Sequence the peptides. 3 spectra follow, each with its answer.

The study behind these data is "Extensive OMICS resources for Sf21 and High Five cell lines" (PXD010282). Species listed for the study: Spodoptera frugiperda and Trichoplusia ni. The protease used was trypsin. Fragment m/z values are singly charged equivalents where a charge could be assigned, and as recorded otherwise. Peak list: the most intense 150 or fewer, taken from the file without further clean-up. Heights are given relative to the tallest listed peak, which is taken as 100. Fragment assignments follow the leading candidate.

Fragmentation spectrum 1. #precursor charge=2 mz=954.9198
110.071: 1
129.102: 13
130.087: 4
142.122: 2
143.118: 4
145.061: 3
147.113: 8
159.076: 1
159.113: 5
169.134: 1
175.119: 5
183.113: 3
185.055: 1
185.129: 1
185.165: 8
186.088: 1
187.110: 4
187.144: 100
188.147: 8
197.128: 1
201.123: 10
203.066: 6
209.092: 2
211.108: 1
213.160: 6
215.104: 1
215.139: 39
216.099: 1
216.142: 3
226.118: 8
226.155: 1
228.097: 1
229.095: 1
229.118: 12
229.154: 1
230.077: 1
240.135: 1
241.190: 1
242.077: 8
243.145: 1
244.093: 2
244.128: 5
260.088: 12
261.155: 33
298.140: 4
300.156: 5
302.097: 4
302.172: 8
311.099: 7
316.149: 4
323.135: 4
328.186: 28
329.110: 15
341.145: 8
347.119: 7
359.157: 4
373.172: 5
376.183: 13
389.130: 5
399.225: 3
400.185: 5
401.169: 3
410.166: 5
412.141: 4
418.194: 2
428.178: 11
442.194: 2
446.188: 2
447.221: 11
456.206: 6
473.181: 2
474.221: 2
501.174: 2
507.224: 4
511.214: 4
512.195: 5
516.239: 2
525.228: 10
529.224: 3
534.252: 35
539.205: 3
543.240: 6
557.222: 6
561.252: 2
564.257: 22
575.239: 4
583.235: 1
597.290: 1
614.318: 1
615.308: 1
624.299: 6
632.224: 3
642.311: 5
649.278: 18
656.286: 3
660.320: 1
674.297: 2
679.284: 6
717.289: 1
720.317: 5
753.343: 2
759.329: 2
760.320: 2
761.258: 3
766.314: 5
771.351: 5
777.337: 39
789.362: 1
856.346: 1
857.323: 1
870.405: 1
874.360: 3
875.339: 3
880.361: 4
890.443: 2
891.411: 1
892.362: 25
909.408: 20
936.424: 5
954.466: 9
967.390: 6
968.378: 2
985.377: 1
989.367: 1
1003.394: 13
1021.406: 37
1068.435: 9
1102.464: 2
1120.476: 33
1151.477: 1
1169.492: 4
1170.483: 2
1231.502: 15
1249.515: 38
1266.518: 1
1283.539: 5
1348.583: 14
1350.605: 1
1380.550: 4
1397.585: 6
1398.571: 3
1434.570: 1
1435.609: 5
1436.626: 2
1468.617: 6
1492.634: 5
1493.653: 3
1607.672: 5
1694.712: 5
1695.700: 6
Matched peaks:
* 187.144 = a2
* 777.337 = y8
* 215.139 = b2
* 1249.515 = y12
* 1021.406 = y10
* 534.252 = y5
* 1120.476 = y11
* 261.155 = y2
* 328.186 = int(VEV)
* 892.362 = y9
* 649.278 = y6
* 1231.502 = y12-H2O
* 1348.583 = y13
* 129.102 = y1-H2O
* 1003.394 = y10-H2O
* 376.183 = y3
* 260.088 = int(SN[+0.9840]G)
* 229.118 = int(VE)
* 447.221 = y4
* 201.123 = int(LS)
* 188.147 = a2 isotope
* 302.172 = b3
* 242.077 = int(SN[+0.9840]G-H2O)
* 147.113 = y1
* 347.119 = int(SN[+0.9840]GS)
* 543.240 = b6-H2O
* 456.206 = b5-H2O
* 203.066 = int(SN[+0.9840])
* 244.128 = y2-NH3
* 720.317 = y7
* 1694.712 = y17
* 642.311 = b7-H2O
* 1492.634 = y15
* 1607.672 = y16
* 1435.609 = y14
* 159.113 = int(SV-CO)
* 771.351 = b8-H2O
* 373.172 = int(LSN[+0.9840]G)
* 389.130 = int(DSAD)
* 187.110 = int(SV)
* 359.157 = y3-NH3
* 511.214 = y10 2+
* 316.149 = int(LSN[+0.9840])
* 298.140 = int(LSN[+0.9840]-H2O)
* 302.097 = int(EDG)
* 130.087 = y1-NH3
* 183.113 = int(LS-H2O)
* 874.360 = y9-H2O
* 145.061 = int(GS)
* 875.339 = y9-NH3
* 216.142 = b2 isotope
* 401.169 = int(VEDG)
* 759.329 = y8-H2O
* 516.239 = y5-H2O
* 760.320 = y8-NH3
* 561.252 = b6
* 1102.464 = y11-H2O
* 474.221 = b5
* 244.093 = int(DGA)
* 197.128 = b2-H2O
* 660.320 = b7
* 159.076 = int(SA)
* 789.362 = b8
* 211.108 = int(VE-H2O)
* 243.145 = y2-H2O
* 230.077 = int(DN)
* 185.055 = int(SN[+0.9840]-H2O)
Proposed sequence: TLSN[+0.9840]GSVEVEDGADSADNK
Estimated confidence: 99%
Modified residues: deamidation on N4
Chemical formula: C75H121N21O37
Error: +1.0 ppm
Matched intensity: 69%
From protein: Axoneme-associated protein mst101(2)-like (LOC118274221, A0A9R0F5F4)
Neutral mass: 1907.825 Da

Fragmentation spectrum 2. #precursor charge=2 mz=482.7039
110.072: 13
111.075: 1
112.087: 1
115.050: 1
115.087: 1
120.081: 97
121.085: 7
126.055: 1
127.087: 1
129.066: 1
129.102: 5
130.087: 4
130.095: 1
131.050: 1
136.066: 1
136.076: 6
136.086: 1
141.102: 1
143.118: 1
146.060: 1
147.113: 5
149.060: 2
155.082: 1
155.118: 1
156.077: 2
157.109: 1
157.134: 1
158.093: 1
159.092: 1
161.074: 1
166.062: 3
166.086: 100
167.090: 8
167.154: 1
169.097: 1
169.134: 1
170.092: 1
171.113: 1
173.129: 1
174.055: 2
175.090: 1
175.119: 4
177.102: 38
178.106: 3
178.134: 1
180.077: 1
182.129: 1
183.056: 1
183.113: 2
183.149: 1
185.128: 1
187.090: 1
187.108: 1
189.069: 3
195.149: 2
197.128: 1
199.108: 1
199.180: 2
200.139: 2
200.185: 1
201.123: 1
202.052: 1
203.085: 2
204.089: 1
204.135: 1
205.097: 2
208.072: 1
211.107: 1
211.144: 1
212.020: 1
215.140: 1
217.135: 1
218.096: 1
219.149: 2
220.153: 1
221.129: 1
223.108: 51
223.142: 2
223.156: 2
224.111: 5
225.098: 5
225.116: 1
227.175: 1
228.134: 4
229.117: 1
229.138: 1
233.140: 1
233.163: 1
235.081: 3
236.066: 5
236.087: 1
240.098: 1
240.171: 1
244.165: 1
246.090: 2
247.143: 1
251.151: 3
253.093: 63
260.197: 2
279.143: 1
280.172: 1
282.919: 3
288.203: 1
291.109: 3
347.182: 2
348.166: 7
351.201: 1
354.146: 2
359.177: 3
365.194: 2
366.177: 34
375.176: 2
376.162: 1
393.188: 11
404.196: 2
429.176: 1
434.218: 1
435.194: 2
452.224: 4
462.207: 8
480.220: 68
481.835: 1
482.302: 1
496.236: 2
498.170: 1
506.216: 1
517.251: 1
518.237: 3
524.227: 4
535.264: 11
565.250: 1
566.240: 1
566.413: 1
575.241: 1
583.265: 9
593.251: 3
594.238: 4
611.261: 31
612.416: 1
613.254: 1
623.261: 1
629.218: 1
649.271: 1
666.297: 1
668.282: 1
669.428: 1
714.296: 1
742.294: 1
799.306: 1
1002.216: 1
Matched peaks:
* 166.086 = y1
* 120.081 = imm(F)
* 480.220 = b4
* 253.093 = b2
* 223.108 = y2
* 366.177 = b3
* 611.261 = b5
* 110.072 = imm(H)
* 583.265 = a5
* 167.090 = y1 isotope
* 462.207 = b4-H2O
* 121.085 = imm(F) isotope
* 348.166 = b3-H2O
* 225.098 = a2
* 224.111 = y2 isotope
* 228.134 = int(IN)
* 452.224 = a4
* 594.238 = b5-NH3
* 235.081 = b2-H2O
* 251.151 = int(HI)
* 593.251 = b5-H2O
* 189.069 = int(MG)
* 359.177 = int(INM)
* 205.097 = y2-H2O
* 496.236 = int(HINM)
* 365.194 = int(HIN)
* 223.156 = int(HI-CO)
* 200.139 = int(IN-CO)
* 246.090 = int(NM)
* 354.146 = y3
* 236.087 = b2-H2O isotope
* 111.075 = imm(H) isotope
* 161.074 = int(MG-CO)
* 225.116 = y2 2nd isotope
* 229.138 = int(IN) isotope
* 218.096 = int(NM-CO)
Proposed sequence: DHINMMGF
Estimated confidence: 99%
Modified residues: none
Chemical formula: C41H61N11O12S2
Error: -1.0 ppm
Matched intensity: 75%
Neutral mass: 963.393 Da

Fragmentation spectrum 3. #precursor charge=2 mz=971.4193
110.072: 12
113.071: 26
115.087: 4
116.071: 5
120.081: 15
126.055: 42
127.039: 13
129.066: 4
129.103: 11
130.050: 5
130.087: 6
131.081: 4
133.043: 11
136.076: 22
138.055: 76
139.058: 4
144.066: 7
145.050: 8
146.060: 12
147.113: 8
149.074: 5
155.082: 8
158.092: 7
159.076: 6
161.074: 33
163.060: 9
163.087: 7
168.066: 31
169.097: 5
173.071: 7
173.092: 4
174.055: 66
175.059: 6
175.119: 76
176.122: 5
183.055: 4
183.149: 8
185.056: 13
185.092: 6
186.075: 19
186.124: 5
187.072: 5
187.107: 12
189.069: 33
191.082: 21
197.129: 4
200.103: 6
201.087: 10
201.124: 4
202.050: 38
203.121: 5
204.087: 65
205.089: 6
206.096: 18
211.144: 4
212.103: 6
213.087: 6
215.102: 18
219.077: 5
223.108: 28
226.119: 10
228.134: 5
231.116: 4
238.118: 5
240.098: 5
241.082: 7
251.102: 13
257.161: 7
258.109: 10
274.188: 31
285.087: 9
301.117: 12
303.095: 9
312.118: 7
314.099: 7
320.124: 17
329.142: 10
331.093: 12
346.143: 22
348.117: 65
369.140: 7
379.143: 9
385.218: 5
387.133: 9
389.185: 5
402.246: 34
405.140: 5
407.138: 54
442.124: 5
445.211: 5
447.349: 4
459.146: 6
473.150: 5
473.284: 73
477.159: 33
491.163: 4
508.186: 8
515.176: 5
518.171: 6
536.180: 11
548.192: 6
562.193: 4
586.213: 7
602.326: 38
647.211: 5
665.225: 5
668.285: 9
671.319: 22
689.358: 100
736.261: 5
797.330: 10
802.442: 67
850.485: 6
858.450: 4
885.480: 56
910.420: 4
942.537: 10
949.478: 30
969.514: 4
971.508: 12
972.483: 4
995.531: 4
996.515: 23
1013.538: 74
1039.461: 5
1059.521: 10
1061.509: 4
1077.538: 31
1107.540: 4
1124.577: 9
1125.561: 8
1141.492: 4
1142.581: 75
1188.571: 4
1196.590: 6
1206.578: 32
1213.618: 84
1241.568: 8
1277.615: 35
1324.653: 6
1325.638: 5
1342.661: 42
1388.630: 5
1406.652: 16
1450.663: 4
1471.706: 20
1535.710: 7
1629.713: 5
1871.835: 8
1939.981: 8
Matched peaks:
* 689.358 = y6
* 1213.618 = y11-CH4SO
* 175.119 = y1
* 1142.581 = y10-CH4SO
* 1013.538 = y9-CH4SO
* 473.284 = y4
* 802.442 = y7
* 885.480 = y8-CH4SO
* 407.138 = b3
* 1342.661 = y12-CH4SO
* 602.326 = y5
* 1277.615 = y11
* 402.246 = y3
* 477.159 = int(W[+31.9898]EE)
* 189.069 = b2
* 161.074 = a2
* 1206.578 = y10
* 274.188 = y2
* 1077.538 = y9
* 949.478 = y8
* 1471.706 = y13-CH4SO
* 1406.652 = y12
* 536.180 = b4
* 1059.521 = y9-H2O
* 379.143 = a3
* 508.186 = a4
* 257.161 = y2-NH3
* 158.092 = y1-NH3
* 1535.710 = y13
* 518.171 = b4-H2O
* 647.211 = b5-H2O
* 665.225 = b5
* 176.122 = y1 isotope
* 736.261 = b6
* 385.218 = y3-NH3
* 389.185 = int(QM[+15.9949]L)
* 1188.571 = y10-H2O
Proposed sequence: GMW[+31.9898]EEAEQM[+15.9949]LSEAQVR
Estimated confidence: 90%
Modified residues: dioxidation on W3 and oxidation on M9
Chemical formula: C79H124N22O31S2
Error: -0.2 ppm
Matched intensity: 48%
Neutral mass: 1940.824 Da